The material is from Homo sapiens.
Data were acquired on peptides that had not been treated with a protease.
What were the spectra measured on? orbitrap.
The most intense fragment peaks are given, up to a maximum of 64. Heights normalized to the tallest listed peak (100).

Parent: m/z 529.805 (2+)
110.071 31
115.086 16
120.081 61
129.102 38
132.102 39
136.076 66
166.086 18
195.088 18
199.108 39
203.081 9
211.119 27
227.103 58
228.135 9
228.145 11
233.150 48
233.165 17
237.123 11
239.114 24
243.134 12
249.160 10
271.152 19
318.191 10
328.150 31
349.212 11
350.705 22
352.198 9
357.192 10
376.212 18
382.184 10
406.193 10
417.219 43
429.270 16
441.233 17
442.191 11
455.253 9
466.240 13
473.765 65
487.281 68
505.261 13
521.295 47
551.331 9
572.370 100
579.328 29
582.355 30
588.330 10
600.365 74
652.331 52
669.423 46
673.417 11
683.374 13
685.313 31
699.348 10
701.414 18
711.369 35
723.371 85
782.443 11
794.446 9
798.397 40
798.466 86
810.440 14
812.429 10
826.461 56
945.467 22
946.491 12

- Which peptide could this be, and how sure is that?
  1. ARMKIPETL, probability 0.99

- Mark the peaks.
  y1+ at 132.102; y2+ at 233.150; b2+ at 228.145; b4+ at 487.281; b5+ at 600.365; b6++ at 349.212; b7+ at 826.461; y4-H2O+ at 441.233; b2-NH3+ at 211.119; b5-H2O+ at 582.355; b8-H2O++ at 455.253; a5+ at 572.370; a7+ at 798.466; prec-NH3++ at 521.295; internal PET at 328.150